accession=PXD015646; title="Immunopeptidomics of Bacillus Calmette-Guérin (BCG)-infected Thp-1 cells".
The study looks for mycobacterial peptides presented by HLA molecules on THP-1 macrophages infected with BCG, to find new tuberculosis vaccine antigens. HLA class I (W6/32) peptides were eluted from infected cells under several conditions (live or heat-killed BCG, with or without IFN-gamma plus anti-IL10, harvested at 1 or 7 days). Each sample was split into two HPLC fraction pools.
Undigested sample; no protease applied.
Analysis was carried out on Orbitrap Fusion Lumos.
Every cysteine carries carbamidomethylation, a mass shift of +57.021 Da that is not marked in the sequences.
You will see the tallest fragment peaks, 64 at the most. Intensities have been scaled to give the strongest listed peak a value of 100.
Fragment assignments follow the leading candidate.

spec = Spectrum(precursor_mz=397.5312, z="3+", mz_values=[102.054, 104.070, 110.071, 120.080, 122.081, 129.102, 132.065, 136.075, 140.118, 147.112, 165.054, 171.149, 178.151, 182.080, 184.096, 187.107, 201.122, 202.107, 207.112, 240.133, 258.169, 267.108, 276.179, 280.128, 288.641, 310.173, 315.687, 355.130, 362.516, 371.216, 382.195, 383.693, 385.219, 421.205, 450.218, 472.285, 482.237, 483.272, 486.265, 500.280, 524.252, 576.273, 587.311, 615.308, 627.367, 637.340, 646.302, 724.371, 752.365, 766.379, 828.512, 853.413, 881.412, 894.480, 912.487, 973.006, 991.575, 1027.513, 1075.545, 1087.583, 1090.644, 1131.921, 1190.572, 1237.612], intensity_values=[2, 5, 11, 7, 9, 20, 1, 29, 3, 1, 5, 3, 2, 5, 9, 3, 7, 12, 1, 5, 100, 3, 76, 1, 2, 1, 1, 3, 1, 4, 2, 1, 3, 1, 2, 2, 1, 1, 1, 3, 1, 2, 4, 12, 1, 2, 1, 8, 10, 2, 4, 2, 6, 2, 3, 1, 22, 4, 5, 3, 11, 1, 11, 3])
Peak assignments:
- 182.080: y1
- 310.173: y2
- 576.273: y4
- 288.641: y4^2
- 1075.545: y8
- 385.219: b3
- 486.265: b4
- 615.308: b5
- 752.365: b6
- 881.412: b7
- 421.205: y3-18
- 280.128: y4-17^2
- 201.122: a2
- 587.311: a5
- 724.371: a6
- 853.413: a7
- 1190.572: parent
- 500.280: LRTE internal
- 524.252: RTEH internal
- 102.054: immonium E
- 110.071: immonium H
- 136.075: immonium Y
Proposed peptide: DLRTEHEKY
Estimated probability: 0.99
Molecular formula: C51H79N15O18 | Share of listed intensity explained: 27% | Backbone bonds with an ion: 7 of 8 | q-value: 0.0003 | Protein: Asparaginyl-tRNA synthetase (NARS2, Q96I59) | Protein positions: 346-354